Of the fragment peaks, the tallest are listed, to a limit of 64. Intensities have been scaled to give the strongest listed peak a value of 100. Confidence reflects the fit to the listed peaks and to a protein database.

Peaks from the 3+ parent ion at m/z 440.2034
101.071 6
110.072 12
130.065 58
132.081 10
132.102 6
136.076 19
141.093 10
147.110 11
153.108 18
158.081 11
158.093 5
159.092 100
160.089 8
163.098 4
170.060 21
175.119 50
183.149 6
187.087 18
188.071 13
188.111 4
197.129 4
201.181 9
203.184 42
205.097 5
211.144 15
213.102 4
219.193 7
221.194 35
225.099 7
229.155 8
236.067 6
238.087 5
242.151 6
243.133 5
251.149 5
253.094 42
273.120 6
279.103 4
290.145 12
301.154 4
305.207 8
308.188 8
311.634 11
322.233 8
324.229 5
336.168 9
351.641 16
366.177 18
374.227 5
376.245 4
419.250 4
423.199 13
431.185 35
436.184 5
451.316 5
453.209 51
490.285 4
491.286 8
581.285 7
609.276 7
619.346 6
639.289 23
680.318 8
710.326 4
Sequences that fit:
1. DHIGWAWYDR | 0.99
Molecular formula: C62H79N17O16 | Calculated mass: 1317.5891 Da | Precursor error: -0.5 ppm | Share of listed intensity explained: 45% | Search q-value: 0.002 | Neutral mass: 1317.588 Da | Stretches of unproven order: D1-H2
Ion assignments: 175.12 (y1), 290.15 (y2), 453.21 (y3), 639.29 (y4), 710.33 (y5), 253.09 (b2), 366.18 (b3), 423.20 (b4), 609.28 (b5), 680.32 (b6), 158.09 (y1-NH3), 273.12 (y2-NH3), 436.18 (y3-NH3), 311.63 (y4-NH3^2+), 225.10 (a2), 581.29 (a5), 251.15 (internal HI), 110.07 (immonium H), 136.08 (immonium Y), 159.09 (immonium W)

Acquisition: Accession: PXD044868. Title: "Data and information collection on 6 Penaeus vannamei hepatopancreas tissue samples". Biological source: Penaeus vannamei. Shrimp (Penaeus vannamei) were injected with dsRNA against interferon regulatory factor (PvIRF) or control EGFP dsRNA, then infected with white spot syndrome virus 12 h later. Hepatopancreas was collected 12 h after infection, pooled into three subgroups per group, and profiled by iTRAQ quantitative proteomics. The sample: material: hepatopancreas; treatment: white spot syndrome virus infection; time: 12 h post infection. The peptides result from digestion with trypsin. Mass spectrometer: Q Exactive HF.